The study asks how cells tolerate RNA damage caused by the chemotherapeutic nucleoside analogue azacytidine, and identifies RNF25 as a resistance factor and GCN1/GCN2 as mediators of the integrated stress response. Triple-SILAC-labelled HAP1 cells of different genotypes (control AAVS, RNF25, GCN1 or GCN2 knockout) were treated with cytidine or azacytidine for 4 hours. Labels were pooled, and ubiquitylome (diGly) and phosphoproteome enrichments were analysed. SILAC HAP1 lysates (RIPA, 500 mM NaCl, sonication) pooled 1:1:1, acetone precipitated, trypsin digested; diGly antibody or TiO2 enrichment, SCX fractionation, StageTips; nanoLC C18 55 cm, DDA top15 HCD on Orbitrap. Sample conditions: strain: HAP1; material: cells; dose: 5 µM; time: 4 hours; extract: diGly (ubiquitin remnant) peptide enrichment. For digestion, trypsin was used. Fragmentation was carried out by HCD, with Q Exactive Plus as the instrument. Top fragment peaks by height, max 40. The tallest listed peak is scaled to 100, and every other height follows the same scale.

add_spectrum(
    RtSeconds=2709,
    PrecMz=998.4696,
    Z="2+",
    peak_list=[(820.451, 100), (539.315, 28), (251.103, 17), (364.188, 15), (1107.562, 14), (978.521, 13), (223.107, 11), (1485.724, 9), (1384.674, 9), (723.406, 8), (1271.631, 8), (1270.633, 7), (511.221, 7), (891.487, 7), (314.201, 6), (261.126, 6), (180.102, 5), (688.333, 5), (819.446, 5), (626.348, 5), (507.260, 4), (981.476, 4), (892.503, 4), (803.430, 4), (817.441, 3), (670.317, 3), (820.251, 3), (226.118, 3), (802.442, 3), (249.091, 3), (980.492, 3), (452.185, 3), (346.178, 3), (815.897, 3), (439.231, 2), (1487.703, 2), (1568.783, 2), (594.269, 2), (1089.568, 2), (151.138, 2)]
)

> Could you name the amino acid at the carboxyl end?
The residue is lysine (K).

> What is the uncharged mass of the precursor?
Mass (neutral) 1994.925 Da, computed as (m/z − 1.00728) × 2.

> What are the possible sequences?
SYLM[Oxidation]TNYESAPPSPQYK[Label:2H(4)]
Reliability: 0.99

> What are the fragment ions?
y7 (820.451), y4 (539.315), b2 (251.103), b3 (364.188), y10 (1107.562), y9 (978.521), a2 (223.107), y13 (1485.724), y12 (1384.674), y6 (723.406), y11 isotope (1271.631), y11 (1270.633), b4 (511.221), y8 (891.487), y2 (314.201), internal-LM[Oxidation] (261.126), y5 (626.348), internal-PPSPQ (507.260), y7-NH3 (803.430), internal-PPSPQY (670.317), internal-PQ (226.118), y7-H2O (802.442), internal-M[Oxidation]T (249.091), b3-H2O (346.178), b5-H2O (594.269), y10-H2O (1089.568), y1 (151.138)

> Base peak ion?
The peak at m/z 820.451 is assigned to y7, which represents the last 7 residues (PPSPQYK), charge 1+.